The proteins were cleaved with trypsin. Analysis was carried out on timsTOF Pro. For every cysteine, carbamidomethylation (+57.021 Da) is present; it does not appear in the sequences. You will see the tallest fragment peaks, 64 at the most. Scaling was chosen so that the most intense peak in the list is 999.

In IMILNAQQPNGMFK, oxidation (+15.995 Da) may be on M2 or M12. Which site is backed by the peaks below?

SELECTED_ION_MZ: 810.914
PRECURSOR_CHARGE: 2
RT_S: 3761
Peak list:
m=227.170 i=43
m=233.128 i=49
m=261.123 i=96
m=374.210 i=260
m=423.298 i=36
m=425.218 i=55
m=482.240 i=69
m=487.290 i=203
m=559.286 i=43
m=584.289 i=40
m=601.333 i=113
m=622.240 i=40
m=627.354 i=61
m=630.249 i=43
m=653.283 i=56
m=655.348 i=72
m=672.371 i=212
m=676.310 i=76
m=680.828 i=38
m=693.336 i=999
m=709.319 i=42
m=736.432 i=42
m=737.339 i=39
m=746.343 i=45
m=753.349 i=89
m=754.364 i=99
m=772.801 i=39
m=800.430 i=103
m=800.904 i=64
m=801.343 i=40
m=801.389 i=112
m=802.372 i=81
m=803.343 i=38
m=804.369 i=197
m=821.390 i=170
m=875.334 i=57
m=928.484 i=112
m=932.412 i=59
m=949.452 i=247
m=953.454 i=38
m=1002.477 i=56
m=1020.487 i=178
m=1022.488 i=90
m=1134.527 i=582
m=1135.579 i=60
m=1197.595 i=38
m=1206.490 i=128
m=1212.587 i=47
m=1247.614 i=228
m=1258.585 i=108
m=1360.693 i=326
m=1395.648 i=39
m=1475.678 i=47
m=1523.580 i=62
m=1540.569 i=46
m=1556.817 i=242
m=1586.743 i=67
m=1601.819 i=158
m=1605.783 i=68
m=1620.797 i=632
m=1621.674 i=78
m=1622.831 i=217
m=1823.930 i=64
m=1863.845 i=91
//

The modification resides on M2; written in full, IM(+15.99)ILNAQQPNGMFK. Putting the modification on M2 matches y6 at 693.336, y10 at 1134.527 and y12 at 1360.693; putting it on M12 does not.

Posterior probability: 99%
Ion assignments:
- 233.13: a2
- 261.12: b2
- 374.21: b3
- 425.22: y3
- 482.24: y4
- 487.29: b4
- 601.33: b5
- 655.35: b6-NH3
- 672.37: b6
- 676.31: y6-NH3
- 693.34: y6
- 736.43: b7-CH4SO
- 754.36: y13++
- 800.43: b7
- 804.37: y7-NH3
- 821.39: y7
- 928.48: b8
- 932.41: y8-NH3
- 949.45: y8
- 1020.49: y9
- 1134.53: y10
- 1247.61: y11
- 1360.69: y12